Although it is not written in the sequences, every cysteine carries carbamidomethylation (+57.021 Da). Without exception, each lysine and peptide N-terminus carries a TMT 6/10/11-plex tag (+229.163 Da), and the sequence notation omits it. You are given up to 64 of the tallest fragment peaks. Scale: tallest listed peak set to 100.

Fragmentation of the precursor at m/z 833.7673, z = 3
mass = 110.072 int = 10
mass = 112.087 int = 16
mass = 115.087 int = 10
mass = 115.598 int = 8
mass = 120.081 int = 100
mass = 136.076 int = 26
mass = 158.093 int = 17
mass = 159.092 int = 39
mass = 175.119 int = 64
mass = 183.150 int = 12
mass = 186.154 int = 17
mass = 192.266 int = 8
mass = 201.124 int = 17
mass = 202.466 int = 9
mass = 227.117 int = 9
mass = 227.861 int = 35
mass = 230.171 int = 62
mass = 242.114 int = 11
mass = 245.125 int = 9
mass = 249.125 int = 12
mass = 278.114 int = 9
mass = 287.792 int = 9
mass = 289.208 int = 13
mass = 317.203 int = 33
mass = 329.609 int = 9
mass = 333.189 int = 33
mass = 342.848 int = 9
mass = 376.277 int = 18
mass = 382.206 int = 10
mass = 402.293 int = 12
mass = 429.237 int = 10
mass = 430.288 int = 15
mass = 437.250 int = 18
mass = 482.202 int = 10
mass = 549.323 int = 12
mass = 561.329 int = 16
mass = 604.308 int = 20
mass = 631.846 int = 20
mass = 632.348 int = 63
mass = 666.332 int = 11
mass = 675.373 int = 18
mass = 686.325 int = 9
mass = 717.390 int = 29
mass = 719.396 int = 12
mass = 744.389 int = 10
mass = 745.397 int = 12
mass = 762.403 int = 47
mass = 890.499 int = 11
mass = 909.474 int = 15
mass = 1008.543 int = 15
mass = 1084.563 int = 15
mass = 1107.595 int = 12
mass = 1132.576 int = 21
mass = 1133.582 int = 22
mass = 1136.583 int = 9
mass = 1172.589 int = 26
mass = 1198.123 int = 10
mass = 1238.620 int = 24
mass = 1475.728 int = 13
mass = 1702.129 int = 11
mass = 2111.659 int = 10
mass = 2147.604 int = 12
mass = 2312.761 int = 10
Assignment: SIMNSFVNDIFERIAAEASR, 99%
Elemental formula: C106[13C]4H176N29[15N]O34S
Backbone bonds with an ion: 13 of 19
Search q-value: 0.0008
Protein: Histone H2B (His2B, P02283)
Residues: 58-77
Measured neutral mass: 2498.280 Da
Termini: one end was not made by the enzyme
Residues whose order the peaks leave open: N8-D9, I10-E12, A15-E17, A18-S19
Peaks accounted for: 120.081 Imm-F | 175.119 y1 | 230.171 tag ion | 762.403 b5 | 317.203 b1 | 333.189 y3 | 717.390 y7 | 1133.582 y10-NH3 iso1 | 1132.576 y10-NH3 | 631.846 y11 2+ | 604.308 y6 | 437.250 y8 2+ | 675.373 b4 | 158.093 y1-NH3 | 561.329 b3 | 112.087 Imm-R-NH3 | 1008.543 b7 | 430.288 b2 | 909.474 b6 | 289.208 a1 | 402.293 a2 | 744.389 b5-H2O | 245.125 y2-NH3

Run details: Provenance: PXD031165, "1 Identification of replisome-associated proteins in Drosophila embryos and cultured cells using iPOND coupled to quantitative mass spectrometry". Sample source (organism): Drosophila melanogaster. The sample: extract: iPOND streptavidin pull-down of EdU-labelled nascent chromatin; multiplexed conditions: EdU pulse and thymidine chase replicates. The enzyme used for digestion was trypsin. Fragmentation = HCD.